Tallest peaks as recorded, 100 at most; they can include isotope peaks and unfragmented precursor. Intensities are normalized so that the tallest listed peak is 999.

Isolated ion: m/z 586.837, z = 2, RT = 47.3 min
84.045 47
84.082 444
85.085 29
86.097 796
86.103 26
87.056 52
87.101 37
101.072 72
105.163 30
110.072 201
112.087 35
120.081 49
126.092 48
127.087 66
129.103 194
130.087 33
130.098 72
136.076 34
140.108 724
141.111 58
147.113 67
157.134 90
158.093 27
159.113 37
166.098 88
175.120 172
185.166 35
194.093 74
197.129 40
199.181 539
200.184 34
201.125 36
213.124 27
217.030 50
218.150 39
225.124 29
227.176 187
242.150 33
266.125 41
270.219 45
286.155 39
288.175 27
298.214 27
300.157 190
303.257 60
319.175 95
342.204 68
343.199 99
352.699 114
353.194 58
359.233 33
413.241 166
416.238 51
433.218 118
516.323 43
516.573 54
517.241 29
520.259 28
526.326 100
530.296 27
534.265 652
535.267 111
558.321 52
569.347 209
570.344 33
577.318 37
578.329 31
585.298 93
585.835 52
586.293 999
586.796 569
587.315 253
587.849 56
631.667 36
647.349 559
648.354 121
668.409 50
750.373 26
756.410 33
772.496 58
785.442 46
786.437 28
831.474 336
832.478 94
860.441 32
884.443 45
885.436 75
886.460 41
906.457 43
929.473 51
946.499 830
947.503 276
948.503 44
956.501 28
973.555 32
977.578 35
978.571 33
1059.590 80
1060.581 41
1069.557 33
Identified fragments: 175.12 y1 +R | 319.18 y3 +GS | 433.22 y4 +N | 534.27 y5 +T | 647.35 y6 +I | 831.47 y7 +K(+56.03) | 416.24 y7++ | 946.50 y8 +D | 1059.59 y9 +L | 530.30 y9++ | 227.18 b2 +LL | 342.20 b3 +D | 526.33 b4 +K(+56.03) | 158.09 y1-NH3 | 517.24 y5-NH3 | 929.47 y8-NH3 | 199.18 a2 | 578.33 p-NH3++ | 270.22 int. K(+56.03)I-CO | 298.21 int. K(+56.03)I | 300.16 int. DK(+56.03) | 413.24 int. LDK(+56.03) | 86.10 imm. L/I | 87.06 imm. N | 112.09 imm. R-NH3 | 87.10 imm. L/I M+1 | 200.18 a2 M+1 | 535.27 y5 M+1 | 648.35 y6 M+1 | 832.48 y7 M+1 | 947.50 y8 M+1 | 948.50 y8 M+2
Possible peptides: {"LLDK(+56.03)ITNGSR": "90%"}
Chemical formula: C50H89N15O17 | Calculated mass: 1171.6561 Da | Bonds covered: 8 of 9 | Protein match: RNA 3'-terminal phosphate cyclase-like protein (RCL1, Q9Y2P8) | Neutral mass: 1171.659 Da

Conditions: Organism: Homo sapiens. Sample conditions: strain: U2OS; material: cells (histone gel bands from total extract). The digesting enzyme was trypsin. Fragment spectra were generated by HCD and measured on Q Exactive HF.